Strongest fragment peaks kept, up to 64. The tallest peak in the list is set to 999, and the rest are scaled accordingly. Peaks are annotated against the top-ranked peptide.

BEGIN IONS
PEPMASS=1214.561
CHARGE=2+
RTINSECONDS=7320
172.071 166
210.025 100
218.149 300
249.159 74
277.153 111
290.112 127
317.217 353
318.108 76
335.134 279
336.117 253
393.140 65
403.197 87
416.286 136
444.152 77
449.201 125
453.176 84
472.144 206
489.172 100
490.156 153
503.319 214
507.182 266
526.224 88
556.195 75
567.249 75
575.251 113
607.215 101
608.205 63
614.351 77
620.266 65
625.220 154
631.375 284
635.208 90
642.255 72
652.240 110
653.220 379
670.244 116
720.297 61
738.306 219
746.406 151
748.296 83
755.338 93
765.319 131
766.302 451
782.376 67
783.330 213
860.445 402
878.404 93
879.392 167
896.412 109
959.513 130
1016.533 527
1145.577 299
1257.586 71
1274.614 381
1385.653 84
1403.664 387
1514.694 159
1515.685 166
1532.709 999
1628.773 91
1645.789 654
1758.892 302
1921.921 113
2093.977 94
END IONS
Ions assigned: 218.149 = y2 +AK | 317.217 = y3 +V | 416.286 = y4 +V | 503.319 = y5 +S | 631.375 = y6 +Q | 746.406 = y7 +D | 860.445 = y8 +N | 959.513 = y9 +V | 1016.533 = y10 +G | 1145.577 = y11 +E | 1274.614 = y12 +E | 1403.664 = y13 +E | 1532.709 = y14 +E | 1645.789 = y15 +I | 1921.921 = y17 +YL | 2093.977 = y19 +GD | 172.071 = b2 +NG | 335.134 = b3 +Y | 507.182 = b5 +GD | 670.244 = b6 +Y | 783.330 = b7 +L | 896.412 = b8 +I | 614.351 = y6-NH3 | 1257.586 = y12-NH3 | 1385.653 = y13-H2O | 1514.694 = y14-H2O | 1515.685 = y14-NH3 | 1628.773 = y15-NH3 | 318.108 = b3-NH3 | 489.172 = b5-H2O | 490.156 = b5-NH3 | 652.240 = b6-H2O | 653.220 = b6-NH3 | 765.319 = b7-H2O | 766.302 = b7-NH3 | 878.404 = b8-H2O | 879.392 = b8-NH3 | 642.255 = a6 | 755.338 = a7 | 249.159 = YL-CO internal | 277.153 = YL internal | 336.117 = YGD internal | 393.140 = GYGD internal | 449.201 = GDYL internal
Matches:
  NGYGDYLIEEEEGVNDQSVVAK | confident
PTMs: none | Monoisotopic mass: 2427.1078 Da | Cleavages seen: 18 of 21 | Measured neutral mass: 2427.107 Da | Order not fixed by the main ion series: N1-G2, G4-D5, A21-K22

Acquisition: Sample: Arabidopsis thaliana. Experimental condition: material: flowers, immunoprecipitated. For digestion, trypsin was used. Data acquired on Q Exactive.